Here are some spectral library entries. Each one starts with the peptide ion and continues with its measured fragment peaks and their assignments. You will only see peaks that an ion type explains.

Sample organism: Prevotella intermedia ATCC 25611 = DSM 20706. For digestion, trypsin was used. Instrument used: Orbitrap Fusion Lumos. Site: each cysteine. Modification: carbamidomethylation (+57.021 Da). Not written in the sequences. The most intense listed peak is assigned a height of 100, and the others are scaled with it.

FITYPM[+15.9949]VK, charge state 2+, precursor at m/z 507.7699
84.08 [2](imm. K-NH3) 86.10 [46](imm. L/I) 101.11 [1](imm. K)
120.08 [77](imm. F) 129.10 [35](y1-H2O) 130.09 [5](y1-NH3)
136.08 [5](imm. Y) 147.11 [10](y1) 187.14 [3](IT-CO internal)
197.13 [1](IT-H2O internal) 215.14 [2](IT internal) 228.17 [1](y2-H2O)
233.16 [100](a2) 237.12 [8](y4-NH3 2+) 245.10 [11](PM[+15.9949] internal)
246.18 [5](y2) 247.11 [1](TY-H2O internal) 261.16 [19](b2)
265.12 [4](TY internal) 344.16 [11](PM[+15.9949]V internal) 344.20 [5](b3-H2O)
362.17 [2](TYP internal) 362.21 [4](b3) 393.22 [2](y3)
408.16 [1](YPM[+15.9949] internal) 425.23 [2](y7-H2O 2+) 426.27 [29](y4-CH4SO)
472.26 [3](y4-H2O) 490.27 [77](y4) 589.33 [4](y5-CH4SO)
653.33 [13](y5) 690.38 [32](y6-CH4SO) 754.38 [55](y6)
803.47 [3](y7-CH4SO) 867.46 [5](y7)
Probability: 99%

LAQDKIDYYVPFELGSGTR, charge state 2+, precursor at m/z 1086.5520
120.08 [2](imm. F) 157.13 [3](a2) 175.12 [5](y1)
185.13 [6](b2) 200.10 [3](AQ internal) 244.09 [12](QD internal)
244.13 [8](DK internal) 245.13 [2](PF internal) 313.19 [8](b3)
315.13 [6](AQD internal) 357.21 [3](DKI internal) 372.19 [6](QDK internal)
374.17 [3](PFE internal) 392.18 [3](IDY internal) 420.22 [2](y4)
428.21 [10](b4) 442.16 [3](DYY internal) 443.23 [3](AQDK internal)
472.24 [2](DKID internal) 477.24 [7](y5) 538.30 [3](b5-H2O)
556.31 [9](b5) 590.33 [15](y6) 641.40 [4](a6)
651.38 [10](b6-H2O) 669.39 [18](b6) 702.34 [3](y7-NH3)
719.37 [4](y7) 784.42 [9](b7) 866.44 [5](y8)
872.95 [3](y15 2+) 919.48 [3](a8) 945.48 [2](y9-H2O)
946.46 [6](y9-NH3) 947.48 [6](b8) 963.49 [100](y9)
1062.56 [31](y10) 1077.55 [2](precursor-H2O 2+) 1078.04 [3](precursor-NH3 2+)
1093.53 [2](b9-NH3) 1110.55 [5](b9) 1207.60 [2](y11-H2O)
1209.62 [7](b10) 1225.62 [37](y11) 1388.68 [41](y12)
1485.70 [2](y13-H2O) 1486.70 [2](y13-H2O isotope) 1503.71 [62](y13)
1616.79 [33](y14) 1744.89 [4](y15) 1859.91 [5](y16)
Probability: 99%

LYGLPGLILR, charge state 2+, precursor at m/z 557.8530
86.10 [24](imm. L/I) 136.08 [22](imm. Y) 143.12 [4](GL-CO internal)
171.11 [4](GL internal) 175.12 [6](y1) 249.16 [31](a2)
277.16 [13](b2) 306.18 [4](a3) 334.18 [48](b3)
334.73 [7](y6 2+) 571.40 [4](y5) 651.43 [4](y6-NH3)
668.45 [100](y6) 781.53 [4](y7) 838.56 [48](y8)
1001.62 [10](y9)
Probability: 99%

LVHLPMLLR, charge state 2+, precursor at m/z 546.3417
86.10 [13](imm. L/I) 110.07 [19](imm. H) 175.12 [6](y1)
185.17 [10](a2) 213.16 [2](b2) 223.16 [19](HL-CO internal)
229.10 [1](PM internal) 237.14 [4](VH internal) 251.15 [27](HL internal)
332.21 [5](b3-H2O) 342.19 [2](LPM internal) 350.22 [41](b3)
384.26 [1](y3-NH3) 435.31 [4](a4) 440.27 [25](y7 2+)
463.31 [5](b4) 489.80 [4](y8 2+) 532.33 [1](y4)
612.36 [3](y5-NH3) 629.39 [100](y5) 742.47 [31](y6)
879.53 [18](y7)
Probability: 99%